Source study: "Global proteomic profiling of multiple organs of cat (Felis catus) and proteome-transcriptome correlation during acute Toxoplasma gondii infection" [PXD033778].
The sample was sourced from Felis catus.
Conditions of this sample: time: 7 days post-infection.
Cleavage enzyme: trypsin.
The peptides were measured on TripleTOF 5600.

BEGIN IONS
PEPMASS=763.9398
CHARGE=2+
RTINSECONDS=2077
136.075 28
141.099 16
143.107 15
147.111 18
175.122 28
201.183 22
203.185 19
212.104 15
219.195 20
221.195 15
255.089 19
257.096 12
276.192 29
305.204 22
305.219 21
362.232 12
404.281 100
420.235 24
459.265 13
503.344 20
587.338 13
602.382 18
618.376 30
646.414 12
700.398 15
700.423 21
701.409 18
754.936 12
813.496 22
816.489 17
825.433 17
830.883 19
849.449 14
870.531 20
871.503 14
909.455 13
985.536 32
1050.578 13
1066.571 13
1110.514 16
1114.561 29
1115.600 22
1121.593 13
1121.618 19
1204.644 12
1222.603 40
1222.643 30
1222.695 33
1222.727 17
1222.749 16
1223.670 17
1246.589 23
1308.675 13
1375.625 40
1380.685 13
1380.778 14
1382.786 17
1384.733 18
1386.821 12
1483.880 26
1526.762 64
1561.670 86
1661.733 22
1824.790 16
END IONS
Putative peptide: [iTRAQ8plex]-TASFGGITVLTR
ID confidence: 90%
Modified residues: an iTRAQ 8-plex tag on the N-terminus
Elemental formula: C61[13C]7H115N18[15N]O20
Calculated mass: 1525.8771 Da
Cleavages seen: 5 of 11
Source protein: cAMP regulated phosphoprotein 21 (ARPP21, A0ABI7WTN9)
Location: 381-392
Organism: Felis catus
Order not shown by the fragments: S3-F4, I7-T11
Peak annotations: 175.122 -> y1, 754.936 -> precursor-H2O^2+, 816.489 -> y8, 825.433 -> b6, 1050.578 -> y10, 1121.618 -> y11